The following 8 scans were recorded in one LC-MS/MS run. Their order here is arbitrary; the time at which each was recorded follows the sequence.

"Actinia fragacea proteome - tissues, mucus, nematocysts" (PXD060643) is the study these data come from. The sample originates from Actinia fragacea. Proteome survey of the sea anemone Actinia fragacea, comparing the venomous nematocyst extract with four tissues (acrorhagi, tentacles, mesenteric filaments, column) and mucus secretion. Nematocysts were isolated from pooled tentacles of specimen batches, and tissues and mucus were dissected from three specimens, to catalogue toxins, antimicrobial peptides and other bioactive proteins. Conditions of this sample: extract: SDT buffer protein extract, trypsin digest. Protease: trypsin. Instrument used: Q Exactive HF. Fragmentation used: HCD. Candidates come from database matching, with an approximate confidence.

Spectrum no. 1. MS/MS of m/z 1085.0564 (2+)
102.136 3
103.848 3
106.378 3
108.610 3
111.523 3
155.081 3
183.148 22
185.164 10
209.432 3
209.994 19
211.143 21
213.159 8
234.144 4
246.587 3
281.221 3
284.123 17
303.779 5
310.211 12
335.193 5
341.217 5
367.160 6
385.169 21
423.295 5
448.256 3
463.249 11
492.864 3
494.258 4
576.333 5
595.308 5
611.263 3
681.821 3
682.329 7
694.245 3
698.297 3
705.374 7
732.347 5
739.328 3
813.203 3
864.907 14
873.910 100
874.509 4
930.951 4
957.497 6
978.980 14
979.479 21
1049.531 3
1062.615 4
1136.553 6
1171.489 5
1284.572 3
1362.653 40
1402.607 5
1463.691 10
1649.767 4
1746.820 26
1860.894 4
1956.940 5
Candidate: LVPLPGETPESC[Carbamidomethyl]ALELGATSK
Confidence in the match: high
Annotation:
102.136 3 ?
103.848 3 ?
106.378 3 ?
108.610 3 ?
111.523 3 ?
155.081 3 int PG
183.148 22 int PL-28
185.164 10 a2
209.432 3 ?
209.994 19 ?
211.143 21 int PL
213.159 8 b2
234.144 4 y2
246.587 3 ?
281.221 3 ?
284.123 17 int PGE
303.779 5 ?
310.211 12 b3
335.193 5 y3
341.217 5 ?
367.160 6 ?
385.169 21 int PGET
423.295 5 b4
448.256 3 ?
463.249 11 y5
492.864 3 ?
494.258 4 int PLPGE
576.333 5 y6
595.308 5 int PLPGET
611.263 3 int PGETPE
681.821 3 y13(2+)
682.329 7 ?
694.245 3 ?
698.297 3 ?
705.374 7 y7
732.347 5 y14(2+)
739.328 3 ?
813.203 3 ?
864.907 14 y17-18(2+)
873.910 100 y17(2+)
874.509 4 ?
930.951 4 ?
957.497 6 ?
978.980 14 y19(2+)
979.479 21 y19(2+) isotope
1049.531 3 y10
1062.615 4 ?
1136.553 6 y11
1171.489 5 ?
1284.572 3 ?
1362.653 40 y13
1402.607 5 ?
1463.691 10 y14
1649.767 4 y16
1746.820 26 y17
1860.894 4 ?
1956.940 5 y19
tR = 60.7 min

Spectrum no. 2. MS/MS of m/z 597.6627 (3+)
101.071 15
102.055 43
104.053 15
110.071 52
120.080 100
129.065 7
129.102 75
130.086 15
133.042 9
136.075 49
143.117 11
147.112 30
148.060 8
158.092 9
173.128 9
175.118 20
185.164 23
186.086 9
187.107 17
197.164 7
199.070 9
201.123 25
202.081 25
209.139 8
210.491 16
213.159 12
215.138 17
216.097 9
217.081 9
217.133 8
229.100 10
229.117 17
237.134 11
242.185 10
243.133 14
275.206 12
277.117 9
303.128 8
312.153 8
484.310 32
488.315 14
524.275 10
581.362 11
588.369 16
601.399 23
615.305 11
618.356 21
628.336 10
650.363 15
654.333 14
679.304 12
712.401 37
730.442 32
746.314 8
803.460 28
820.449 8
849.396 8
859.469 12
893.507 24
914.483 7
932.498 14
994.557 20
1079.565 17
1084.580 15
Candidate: KLEIPMFESQAEIKK
Confidence in the match: high
Annotation:
101.071 15 imm Q
102.055 43 imm E
104.053 15 imm M
110.071 52 ?
120.080 100 imm F
129.065 7 ?
129.102 75 y1-18
130.086 15 y1-17
133.042 9 ?
136.075 49 ?
143.117 11 ?
147.112 30 y1
148.060 8 ?
158.092 9 ?
173.128 9 ?
175.118 20 ?
185.164 23 ?
186.086 9 ?
187.107 17 ?
197.164 7 ?
199.070 9 ?
201.123 25 ?
202.081 25 ?
209.139 8 ?
210.491 16 ?
213.159 12 ?
215.138 17 ?
216.097 9 ?
217.081 9 ?
217.133 8 ?
229.100 10 ?
229.117 17 ?
237.134 11 ?
242.185 10 b2
243.133 14 ?
275.206 12 y2
277.117 9 ?
303.128 8 ?
312.153 8 ?
484.310 32 b4
488.315 14 ?
524.275 10 ?
581.362 11 b5
588.369 16 y5
601.399 23 ?
615.305 11 ?
618.356 21 ?
628.336 10 ?
650.363 15 ?
654.333 14 y11(2+)
679.304 12 ?
712.401 37 b6
730.442 32 ?
746.314 8 ?
803.460 28 y7
820.449 8 ?
849.396 8 ?
859.469 12 b7
893.507 24 ?
914.483 7 y8-18
932.498 14 y8
994.557 20 ?
1079.565 17 y9
1084.580 15 ?
tR = 42.6 min

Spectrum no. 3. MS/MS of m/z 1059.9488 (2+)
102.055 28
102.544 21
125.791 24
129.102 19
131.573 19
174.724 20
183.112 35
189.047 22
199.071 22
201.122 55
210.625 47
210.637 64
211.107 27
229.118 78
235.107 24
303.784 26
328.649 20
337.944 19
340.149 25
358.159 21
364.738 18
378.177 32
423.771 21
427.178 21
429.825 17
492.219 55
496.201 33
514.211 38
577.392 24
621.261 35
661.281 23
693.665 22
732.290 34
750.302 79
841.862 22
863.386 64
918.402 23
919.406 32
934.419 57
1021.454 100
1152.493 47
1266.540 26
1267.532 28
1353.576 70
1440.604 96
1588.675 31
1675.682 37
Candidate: EVESSFSSNMSAIEENC[Carbamidomethyl]AK
Confidence in the match: high
Annotation:
102.055 28 a1
102.544 21 ?
125.791 24 ?
129.102 19 y1-18
131.573 19 ?
174.724 20 ?
183.112 35 ?
189.047 22 ?
199.071 22 ?
201.122 55 a2
210.625 47 ?
210.637 64 ?
211.107 27 b2-18
229.118 78 b2
235.107 24 int SF
303.784 26 ?
328.649 20 ?
337.944 19 ?
340.149 25 b3-18
358.159 21 b3
364.738 18 ?
378.177 32 y3
423.771 21 ?
427.178 21 b4-18
429.825 17 ?
492.219 55 y4
496.201 33 ?
514.211 38 b5-18
577.392 24 ?
621.261 35 y5
661.281 23 b6-18
693.665 22 ?
732.290 34 y6-18
750.302 79 y6
841.862 22 ?
863.386 64 y7
918.402 23 ?
919.406 32 ?
934.419 57 y8
1021.454 100 y9
1152.493 47 y10
1266.540 26 y11
1267.532 28 ?
1353.576 70 y12
1440.604 96 y13
1588.675 31 ?
1675.682 37 ?
tR = 46.6 min

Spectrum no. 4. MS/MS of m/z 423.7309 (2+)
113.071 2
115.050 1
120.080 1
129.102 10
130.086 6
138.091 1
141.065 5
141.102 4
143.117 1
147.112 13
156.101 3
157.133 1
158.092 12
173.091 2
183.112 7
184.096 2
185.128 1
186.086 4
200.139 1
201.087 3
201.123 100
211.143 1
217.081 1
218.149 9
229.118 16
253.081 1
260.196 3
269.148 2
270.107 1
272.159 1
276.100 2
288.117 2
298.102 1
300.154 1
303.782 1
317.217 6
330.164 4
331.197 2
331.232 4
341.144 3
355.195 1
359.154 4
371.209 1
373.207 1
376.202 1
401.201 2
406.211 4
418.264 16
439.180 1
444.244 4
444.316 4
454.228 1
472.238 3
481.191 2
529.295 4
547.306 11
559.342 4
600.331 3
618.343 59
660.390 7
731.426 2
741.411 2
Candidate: DLAETGLK
Confidence in the match: high
Annotation:
113.071 2 ?
115.050 1 ?
120.080 1 ?
129.102 10 y1-18
130.086 6 y1-17
138.091 1 ?
141.065 5 ?
141.102 4 ?
143.117 1 ?
147.112 13 y1
156.101 3 ?
157.133 1 int LA-28
158.092 12 ?
173.091 2 int AE-28
183.112 7 ?
184.096 2 ?
185.128 1 int LA
186.086 4 ?
200.139 1 ?
201.087 3 int AE
201.123 100 a2
211.143 1 ?
217.081 1 ?
218.149 9 ?
229.118 16 b2
253.081 1 ?
260.196 3 y2
269.148 2 ?
270.107 1 int ETG-18
272.159 1 a3
276.100 2 ?
288.117 2 int ETG
298.102 1 ?
300.154 1 b3
303.782 1 ?
317.217 6 y3
330.164 4 ?
331.197 2 ?
331.232 4 ?
341.144 3 ?
355.195 1 ?
359.154 4 int AETG
371.209 1 ?
373.207 1 ?
376.202 1 ?
401.201 2 int ETGL
406.211 4 ?
418.264 16 y4
439.180 1 ?
444.244 4 ?
444.316 4 ?
454.228 1 ?
472.238 3 ?
481.191 2 ?
529.295 4 y5-18
547.306 11 y5
559.342 4 ?
600.331 3 y6-18
618.343 59 y6
660.390 7 ?
731.426 2 y7
741.411 2 ?
tR = 24.9 min

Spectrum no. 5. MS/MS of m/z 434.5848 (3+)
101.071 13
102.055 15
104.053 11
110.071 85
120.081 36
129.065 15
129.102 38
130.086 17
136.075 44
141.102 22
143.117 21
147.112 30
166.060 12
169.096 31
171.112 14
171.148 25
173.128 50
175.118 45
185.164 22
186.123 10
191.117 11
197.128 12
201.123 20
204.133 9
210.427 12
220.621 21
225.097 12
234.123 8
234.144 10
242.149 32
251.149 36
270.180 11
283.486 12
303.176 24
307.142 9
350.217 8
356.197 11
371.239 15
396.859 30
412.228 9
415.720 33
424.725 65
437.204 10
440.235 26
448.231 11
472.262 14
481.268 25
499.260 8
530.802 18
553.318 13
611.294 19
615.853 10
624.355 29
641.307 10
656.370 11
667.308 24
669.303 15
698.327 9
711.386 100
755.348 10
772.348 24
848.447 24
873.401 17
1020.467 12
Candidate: AGLVLHSAIHGAR
Confidence in the match: high
Annotation:
101.071 13 a2
102.055 15 ?
104.053 11 ?
110.071 85 imm H
120.081 36 ?
129.065 15 b2
129.102 38 ?
130.086 17 ?
136.075 44 ?
141.102 22 ?
143.117 21 int GL-28
147.112 30 ?
166.060 12 ?
169.096 31 ?
171.112 14 int GL
171.148 25 ?
173.128 50 ?
175.118 45 y1
185.164 22 ?
186.123 10 ?
191.117 11 ?
197.128 12 ?
201.123 20 ?
204.133 9 ?
210.427 12 ?
220.621 21 y4(2+)
225.097 12 int HS
234.123 8 ?
234.144 10 ?
242.149 32 b3
251.149 36 int LH
270.180 11 int GLV
283.486 12 ?
303.176 24 y3
307.142 9 ?
350.217 8 int VLH
356.197 11 y7(2+)
371.239 15 ?
396.859 30 ?
412.228 9 ?
415.720 33 y8-18(2+)
424.725 65 y8(2+)
437.204 10 ?
440.235 26 y4
448.231 11 ?
472.262 14 y9-18(2+)
481.268 25 y9(2+)
499.260 8 ?
530.802 18 y10(2+)
553.318 13 y5
611.294 19 ?
615.853 10 y12(2+)
624.355 29 y6
641.307 10 ?
656.370 11 ?
667.308 24 ?
669.303 15 ?
698.327 9 ?
711.386 100 y7
755.348 10 ?
772.348 24 ?
848.447 24 y8
873.401 17 ?
1020.467 12 ?
tR = 18.1 min

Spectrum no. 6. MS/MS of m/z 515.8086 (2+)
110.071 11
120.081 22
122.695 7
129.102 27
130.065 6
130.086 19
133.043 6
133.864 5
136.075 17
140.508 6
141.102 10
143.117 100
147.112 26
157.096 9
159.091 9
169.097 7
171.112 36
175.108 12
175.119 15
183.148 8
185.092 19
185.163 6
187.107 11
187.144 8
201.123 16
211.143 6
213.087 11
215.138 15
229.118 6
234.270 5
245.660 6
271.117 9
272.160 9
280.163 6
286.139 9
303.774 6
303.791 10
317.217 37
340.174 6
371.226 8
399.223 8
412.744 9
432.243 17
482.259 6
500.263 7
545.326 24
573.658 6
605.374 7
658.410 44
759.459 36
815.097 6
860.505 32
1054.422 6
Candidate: GLTTLLDGIK
Confidence in the match: high
Annotation:
110.071 11 ?
120.081 22 ?
122.695 7 ?
129.102 27 y1-18
130.065 6 ?
130.086 19 y1-17
133.043 6 ?
133.864 5 ?
136.075 17 ?
140.508 6 ?
141.102 10 ?
143.117 100 a2
147.112 26 y1
157.096 9 ?
159.091 9 ?
169.097 7 ?
171.112 36 b2
175.108 12 ?
175.119 15 ?
183.148 8 ?
185.092 19 ?
185.163 6 ?
187.107 11 ?
187.144 8 int LT-28
201.123 16 int LD-28
211.143 6 ?
213.087 11 ?
215.138 15 int LT
229.118 6 int LD
234.270 5 ?
245.660 6 ?
271.117 9 ?
272.160 9 b3
280.163 6 ?
286.139 9 int LDG
303.774 6 ?
303.791 10 ?
317.217 37 y3
340.174 6 ?
371.226 8 y7-18(2+)
399.223 8 int LLDG
412.744 9 ?
432.243 17 y4
482.259 6 ?
500.263 7 ?
545.326 24 y5
573.658 6 ?
605.374 7 ?
658.410 44 y6
759.459 36 y7
815.097 6 ?
860.505 32 y8
1054.422 6 ?
tR = 57.5 min

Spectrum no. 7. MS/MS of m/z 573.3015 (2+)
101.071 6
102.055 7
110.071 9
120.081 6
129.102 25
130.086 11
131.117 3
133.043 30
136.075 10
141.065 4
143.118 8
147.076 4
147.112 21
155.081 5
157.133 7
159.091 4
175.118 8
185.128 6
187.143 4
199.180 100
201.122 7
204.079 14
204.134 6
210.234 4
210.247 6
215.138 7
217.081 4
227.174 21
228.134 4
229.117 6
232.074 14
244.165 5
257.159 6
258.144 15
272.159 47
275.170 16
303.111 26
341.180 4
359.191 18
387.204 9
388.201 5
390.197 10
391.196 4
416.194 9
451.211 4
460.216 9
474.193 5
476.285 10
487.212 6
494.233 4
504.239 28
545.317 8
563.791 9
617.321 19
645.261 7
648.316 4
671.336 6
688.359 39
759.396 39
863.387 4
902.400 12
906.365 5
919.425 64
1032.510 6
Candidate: IIC[Carbamidomethyl]AALNDQK
Confidence in the match: high
Annotation:
101.071 6 imm Q
102.055 7 ?
110.071 9 ?
120.081 6 ?
129.102 25 y1-18
130.086 11 y1-17
131.117 3 ?
133.043 30 imm C(cam)
136.075 10 ?
141.065 4 ?
143.118 8 ?
147.076 4 ?
147.112 21 y1
155.081 5 ?
157.133 7 int AL-28
159.091 4 ?
175.118 8 ?
185.128 6 int AL
187.143 4 ?
199.180 100 a2
201.122 7 ?
204.079 14 int C[Carbamidomethyl]A-28
204.134 6 ?
210.234 4 ?
210.247 6 ?
215.138 7 ?
217.081 4 ?
227.174 21 b2
228.134 4 int LN
229.117 6 ?
232.074 14 int C[Carbamidomethyl]A
244.165 5 ?
257.159 6 y2-18
258.144 15 y2-17
272.159 47 ?
275.170 16 y2
303.111 26 int C[Carbamidomethyl]AA
341.180 4 ?
359.191 18 ?
387.204 9 b3
388.201 5 ?
390.197 10 y3
391.196 4 ?
416.194 9 int IC[Carbamidomethyl]AA
451.211 4 y8-18(2+)
460.216 9 y8(2+)
474.193 5 ?
476.285 10 ?
487.212 6 y4-17
494.233 4 ?
504.239 28 y4
545.317 8 ?
563.791 9 ?
617.321 19 y5
645.261 7 ?
648.316 4 ?
671.336 6 y6-17
688.359 39 y6
759.396 39 y7
863.387 4 ?
902.400 12 y8-17
906.365 5 ?
919.425 64 y8
1032.510 6 y9
tR = 26.9 min

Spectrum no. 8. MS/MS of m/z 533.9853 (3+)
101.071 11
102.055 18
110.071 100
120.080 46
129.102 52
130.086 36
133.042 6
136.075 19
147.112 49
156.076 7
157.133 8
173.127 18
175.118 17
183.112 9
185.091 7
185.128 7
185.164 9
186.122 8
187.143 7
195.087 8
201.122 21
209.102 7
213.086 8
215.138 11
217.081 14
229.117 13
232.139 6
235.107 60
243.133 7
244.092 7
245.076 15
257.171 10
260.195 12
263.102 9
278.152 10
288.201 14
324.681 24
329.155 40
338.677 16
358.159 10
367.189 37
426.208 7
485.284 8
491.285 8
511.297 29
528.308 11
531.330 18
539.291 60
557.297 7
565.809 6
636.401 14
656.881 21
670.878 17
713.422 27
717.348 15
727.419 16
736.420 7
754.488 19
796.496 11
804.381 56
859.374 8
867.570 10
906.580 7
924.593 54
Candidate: GRDPLHGIQRPLLK
Confidence in the match: high
Annotation:
101.071 11 imm Q
102.055 18 ?
110.071 100 imm H
120.080 46 ?
129.102 52 y1-18
130.086 36 y1-17
133.042 6 ?
136.075 19 ?
147.112 49 y1
156.076 7 b3-18(2+)
157.133 8 ?
173.127 18 ?
175.118 17 ?
183.112 9 ?
185.091 7 int DP-28
185.128 7 ?
185.164 9 ?
186.122 8 ?
187.143 7 y3(2+)
195.087 8 int HG
201.122 21 ?
209.102 7 ?
213.086 8 int DP
215.138 11 ?
217.081 14 ?
229.117 13 ?
232.139 6 ?
235.107 60 ?
243.133 7 ?
244.092 7 ?
245.076 15 ?
257.171 10 ?
260.195 12 y2
263.102 9 ?
278.152 10 ?
288.201 14 ?
324.681 24 ?
329.155 40 b3
338.677 16 b6(2+)
358.159 10 ?
367.189 37 b7(2+)
426.208 7 b4
485.284 8 ?
491.285 8 ?
511.297 29 a5
528.308 11 precursor-17(3+)
531.330 18 y9(2+)
539.291 60 b5
557.297 7 b10-17(2+)
565.809 6 b10(2+)
636.401 14 y11(2+)
656.881 21 ?
670.878 17 b12(2+)
713.422 27 ?
717.348 15 ?
727.419 16 b13(2+)
736.420 7 ?
754.488 19 y6
796.496 11 ?
804.381 56 ?
859.374 8 ?
867.570 10 y7
906.580 7 ?
924.593 54 y8
tR = 25.2 min